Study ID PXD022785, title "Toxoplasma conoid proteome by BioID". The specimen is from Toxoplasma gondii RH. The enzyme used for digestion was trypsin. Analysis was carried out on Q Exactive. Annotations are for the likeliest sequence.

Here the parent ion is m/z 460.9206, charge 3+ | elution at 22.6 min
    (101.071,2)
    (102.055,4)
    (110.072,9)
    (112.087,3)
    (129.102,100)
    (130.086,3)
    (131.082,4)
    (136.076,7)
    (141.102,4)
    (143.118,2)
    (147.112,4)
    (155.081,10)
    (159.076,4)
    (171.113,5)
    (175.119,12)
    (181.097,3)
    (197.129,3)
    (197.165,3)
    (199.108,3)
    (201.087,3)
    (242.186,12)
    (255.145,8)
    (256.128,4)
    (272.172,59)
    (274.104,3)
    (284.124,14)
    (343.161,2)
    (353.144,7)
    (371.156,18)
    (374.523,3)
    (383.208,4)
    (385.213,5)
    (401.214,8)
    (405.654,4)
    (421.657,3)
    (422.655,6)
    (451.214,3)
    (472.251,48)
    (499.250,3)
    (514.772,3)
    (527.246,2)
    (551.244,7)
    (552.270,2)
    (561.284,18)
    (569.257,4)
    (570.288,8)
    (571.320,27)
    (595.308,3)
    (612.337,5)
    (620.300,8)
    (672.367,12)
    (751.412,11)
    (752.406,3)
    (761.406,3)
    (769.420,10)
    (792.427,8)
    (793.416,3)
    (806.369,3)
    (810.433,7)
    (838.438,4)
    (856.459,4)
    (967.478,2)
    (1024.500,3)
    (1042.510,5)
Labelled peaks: 175.119 -> y1 | 272.172 -> y2 | 401.214 -> y3 | 472.251 -> y4 | 571.320 -> y5 | 672.367 -> y6 | 769.420 -> y7 | 385.213 -> y7 2+ | 856.459 -> y8 | 1042.510 -> y10 | 570.288 -> y11 2+ | 242.186 -> b2 | 612.337 -> b6 | 810.433 -> b8 | 255.145 -> y2-NH3 | 751.412 -> y7-H2O | 838.438 -> y8-H2O | 967.478 -> y9-H2O | 1024.500 -> y10-H2O | 561.284 -> y11-H2O 2+ | 595.308 -> b6-NH3 | 792.427 -> b8-H2O | 793.416 -> b8-NH3 | 143.118 -> int. VA-CO | 155.081 -> int. PG | 171.113 -> int. VA | 181.097 -> int. PT-H2O | 199.108 -> int. PT | 201.087 -> int. AE | 274.104 -> int. GES | 284.124 -> int. PGE | 371.156 -> int. PGES | 569.257 -> int. PGESPT | 102.055 -> Imm-E | 112.087 -> Imm-R-NH3
Best match: LKPGESPTVAEPR (confidence 98%)
PTMs: none; Chemical formula: C60H101N17O20; Theoretical neutral mass: 1379.7409 Da; Error: -0.7 ppm; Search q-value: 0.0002; Protein match: Ferlin 2 (TGRH88_069870, A0A7J6K2G0); Species: Toxoplasma gondii; Residues the ladder does not order: L1-K2, G4-E5